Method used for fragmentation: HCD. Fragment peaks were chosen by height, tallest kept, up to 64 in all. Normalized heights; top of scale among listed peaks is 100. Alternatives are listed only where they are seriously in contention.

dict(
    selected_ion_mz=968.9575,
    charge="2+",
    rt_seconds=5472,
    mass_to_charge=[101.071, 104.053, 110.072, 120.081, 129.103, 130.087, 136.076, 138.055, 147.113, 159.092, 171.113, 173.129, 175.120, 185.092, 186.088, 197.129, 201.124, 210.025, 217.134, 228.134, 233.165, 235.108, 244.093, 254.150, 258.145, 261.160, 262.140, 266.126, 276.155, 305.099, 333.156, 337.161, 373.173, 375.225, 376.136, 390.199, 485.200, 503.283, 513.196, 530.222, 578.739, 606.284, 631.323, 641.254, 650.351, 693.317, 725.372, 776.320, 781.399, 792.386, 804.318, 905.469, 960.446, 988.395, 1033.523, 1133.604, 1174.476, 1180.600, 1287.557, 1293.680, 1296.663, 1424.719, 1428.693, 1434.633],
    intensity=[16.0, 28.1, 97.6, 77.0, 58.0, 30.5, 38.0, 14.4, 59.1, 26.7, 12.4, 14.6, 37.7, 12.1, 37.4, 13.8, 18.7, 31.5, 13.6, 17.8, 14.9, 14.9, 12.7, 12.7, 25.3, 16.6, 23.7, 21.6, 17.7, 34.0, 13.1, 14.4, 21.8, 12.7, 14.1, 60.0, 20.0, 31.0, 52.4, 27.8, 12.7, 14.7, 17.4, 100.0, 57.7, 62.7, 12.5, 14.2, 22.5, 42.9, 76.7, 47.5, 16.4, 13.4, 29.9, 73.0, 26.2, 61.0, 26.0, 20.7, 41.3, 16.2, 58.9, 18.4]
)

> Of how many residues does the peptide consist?
15 residues in total.

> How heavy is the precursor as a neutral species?
Take the m/z, subtract 1.00728, multiply what remains by 2, and you get 1935.900 Da.

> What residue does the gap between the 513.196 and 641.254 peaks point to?
The residue mass of glutamine (Q) is 128.059, which matches the gap of 128.058.

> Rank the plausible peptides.
* [Acetyl]-MMAHQYPSWIFINEK, near certain

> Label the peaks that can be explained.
{"y1 +K": 147.113, "y2 +E": 276.155, "y3 +N": 390.199, "y4 +I": 503.283, "y5 +F": 650.351, "y9": 1133.604, "y10 +Y": 1296.663, "y11 +Q": 1424.719, "y12++ +H": 781.399, "b2 +[Acetyl]-MM": 305.099, "b3 +A": 376.136, "b4 +H": 513.196, "b5 +Q": 641.254, "b6 +Y": 804.318, "b8 +PS": 988.395, "b9 +W": 1174.476, "b10 +I": 1287.557, "b11 +F": 1434.633, "y1-H2O": 129.103, "y1-NH3": 130.087, "y2-H2O": 258.145, "y3-NH3": 373.173, "b9-H2O++": 578.739, "a4": 485.200, "a6": 776.320, "prec-NH3++": 960.446, "PS internal": 185.092, "IN internal": 228.134, "IF-CO internal": 233.165, "NE internal": 244.093, "IF internal": 261.160, "HQ internal": 266.126, "AHQ internal": 337.161, "PSWIF internal": 631.323, "imm. Q": 101.071, "imm. M": 104.053, "imm. H": 110.072, "imm. F": 120.081, "imm. Y": 136.076, "imm. W": 159.092}

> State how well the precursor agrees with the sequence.
The theoretical m/z is 968.9579, which gives an error of -0.4 ppm.

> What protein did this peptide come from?
Ras association domain-containing protein 6 (RASSF6, Q6ZTQ3), residues 35 to 49.

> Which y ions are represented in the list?
y1, y2, y3, y4, y5, y9, y10, y11 and y12.